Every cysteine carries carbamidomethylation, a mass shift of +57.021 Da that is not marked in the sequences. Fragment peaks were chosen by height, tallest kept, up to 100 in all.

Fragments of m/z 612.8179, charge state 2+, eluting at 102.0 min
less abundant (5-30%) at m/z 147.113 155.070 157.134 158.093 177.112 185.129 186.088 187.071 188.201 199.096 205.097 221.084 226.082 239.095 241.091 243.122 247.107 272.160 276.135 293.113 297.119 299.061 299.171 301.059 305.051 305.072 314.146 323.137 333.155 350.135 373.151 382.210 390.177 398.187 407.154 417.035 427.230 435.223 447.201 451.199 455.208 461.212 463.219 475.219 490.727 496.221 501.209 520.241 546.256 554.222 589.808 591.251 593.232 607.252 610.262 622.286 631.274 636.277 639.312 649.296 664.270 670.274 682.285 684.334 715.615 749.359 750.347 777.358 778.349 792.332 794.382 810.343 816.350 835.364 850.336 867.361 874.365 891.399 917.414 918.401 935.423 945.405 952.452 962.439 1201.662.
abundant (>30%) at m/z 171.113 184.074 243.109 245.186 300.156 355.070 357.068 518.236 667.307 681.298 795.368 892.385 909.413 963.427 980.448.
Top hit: LGEYGFQNAIL
Assignment confidence: 50%
Alternative assignments: LGEYGFQNALI, probability 50%
Measured neutral mass: 1223.621 Da
Matched peaks (first sequence): 171.11: b2, 245.19: y2, 272.16: a3, 299.17: int NAI, 300.16: b3, 314.15: int QNA, 333.16: int GFQ, 350.14: int GEY, 390.18: int FQN, 407.15: int GEYG, 427.23: int QNAI, 435.22: a4, 447.20: int GFQN, 461.21: int FQNA, 463.22: b4, 496.22: int YGFQ, 520.24: b5, 639.31: a6, 649.30: b6-H2O, 667.31: b6, 777.36: b7-H2O, 795.37: b7, 891.40: b8-H2O, 892.39: b8-NH3, 909.41: b8, 952.45: a9, 962.44: b9-H2O, 963.43: b9-NH3, 980.45: b9

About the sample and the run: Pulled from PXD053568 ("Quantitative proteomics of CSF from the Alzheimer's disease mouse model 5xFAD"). Biological source: Mus musculus. Experimental condition: material: cerebrospinal fluid. Protease used: trypsin. The instrument was Q Exactive HF, and the fragmentation method was HCD.